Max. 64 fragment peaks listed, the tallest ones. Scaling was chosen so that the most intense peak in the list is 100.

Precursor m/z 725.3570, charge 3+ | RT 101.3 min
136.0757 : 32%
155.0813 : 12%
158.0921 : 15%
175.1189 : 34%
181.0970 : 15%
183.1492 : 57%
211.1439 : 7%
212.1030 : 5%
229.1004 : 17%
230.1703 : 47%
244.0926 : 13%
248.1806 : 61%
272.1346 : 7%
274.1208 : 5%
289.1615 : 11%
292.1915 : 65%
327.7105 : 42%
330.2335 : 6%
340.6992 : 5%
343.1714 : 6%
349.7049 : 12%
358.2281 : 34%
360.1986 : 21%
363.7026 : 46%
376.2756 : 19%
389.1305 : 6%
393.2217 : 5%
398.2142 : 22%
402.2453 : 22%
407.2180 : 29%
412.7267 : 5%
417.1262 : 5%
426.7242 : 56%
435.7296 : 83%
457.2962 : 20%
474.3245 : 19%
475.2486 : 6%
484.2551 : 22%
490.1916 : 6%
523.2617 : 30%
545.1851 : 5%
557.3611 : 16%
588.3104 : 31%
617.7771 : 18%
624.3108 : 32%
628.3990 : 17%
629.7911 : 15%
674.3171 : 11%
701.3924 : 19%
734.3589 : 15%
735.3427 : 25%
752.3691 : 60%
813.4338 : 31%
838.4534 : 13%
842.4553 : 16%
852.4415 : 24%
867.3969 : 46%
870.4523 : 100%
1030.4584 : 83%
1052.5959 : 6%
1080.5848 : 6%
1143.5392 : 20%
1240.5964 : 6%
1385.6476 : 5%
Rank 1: [TMT6plex]-QVM[Oxidation]ADSGPIYDQTYAGGR (90%)
PTMs: a TMT 6/10/11-plex tag on the N-terminus and oxidation on M3
Elemental formula: C90[13C]4H145N24[15N]O32S
Monoisotopic mass: 2173.0313 Da
Share of listed intensity explained: 44%
Bond coverage: 12 of 17
Order not fixed by the main ion series: M3-G7
Fragment assignments:
136.0757 : 32% <Y immonium>
155.0813 : 12% <unassigned>
158.0921 : 15% <y1-NH3>
175.1189 : 34% <y1>
181.0970 : 15% <unassigned>
183.1492 : 57% <unassigned>
211.1439 : 7% <unassigned>
212.1030 : 5% <unassigned>
229.1004 : 17% <unassigned>
230.1703 : 47% <cleaved tag>
244.0926 : 13% <unassigned>
248.1806 : 61% <unassigned>
272.1346 : 7% <y3-NH3>
274.1208 : 5% <unassigned>
289.1615 : 11% <y3>
292.1915 : 65% <unassigned>
327.7105 : 42% <unassigned>
330.2335 : 6% <a1>
340.6992 : 5% <unassigned>
343.1714 : 6% <y4-NH3>
349.7049 : 12% <unassigned>
358.2281 : 34% <b1>
360.1986 : 21% <y4>
363.7026 : 46% <unassigned>
376.2756 : 19% <unassigned>
389.1305 : 6% <unassigned>
393.2217 : 5% <unassigned>
398.2142 : 22% <unassigned>
402.2453 : 22% <unassigned>
407.2180 : 29% <unassigned>
412.7267 : 5% <unassigned>
417.1262 : 5% <unassigned>
426.7242 : 56% <unassigned>
435.7296 : 83% <unassigned>
457.2962 : 20% <b2>
474.3245 : 19% <unassigned>
475.2486 : 6% <unassigned>
484.2551 : 22% <unassigned>
490.1916 : 6% <unassigned>
523.2617 : 30% <y5>
545.1851 : 5% <unassigned>
557.3611 : 16% <unassigned>
588.3104 : 31% <unassigned>
617.7771 : 18% <unassigned>
624.3108 : 32% <y6>
628.3990 : 17% <unassigned>
629.7911 : 15% <unassigned>
674.3171 : 11% <unassigned>
701.3924 : 19% <unassigned>
734.3589 : 15% <y7-H2O>
735.3427 : 25% <y7-NH3>
752.3691 : 60% <y7>
813.4338 : 31% <b6-CH4SO>
838.4534 : 13% <unassigned>
842.4553 : 16% <unassigned>
852.4415 : 24% <unassigned>
867.3969 : 46% <y8>
870.4523 : 100% <b7-CH4SO>
1030.4584 : 83% <y9>
1052.5959 : 6% <unassigned>
1080.5848 : 6% <b9-CH4SO>
1143.5392 : 20% <y10>
1240.5964 : 6% <y11>
1385.6476 : 5% <unassigned>

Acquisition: The sample is from Homo sapiens. Sample details: material: lung tissue; clinical group: never-smoker lung adenocarcinoma without EGFR or ALK alteration; extract: tryptic peptides, high-pH reversed-phase fraction, global proteome; fraction: 2. Proteins were subjected to digestion with trypsin. Fragment spectra were generated by HCD and measured on Q Exactive.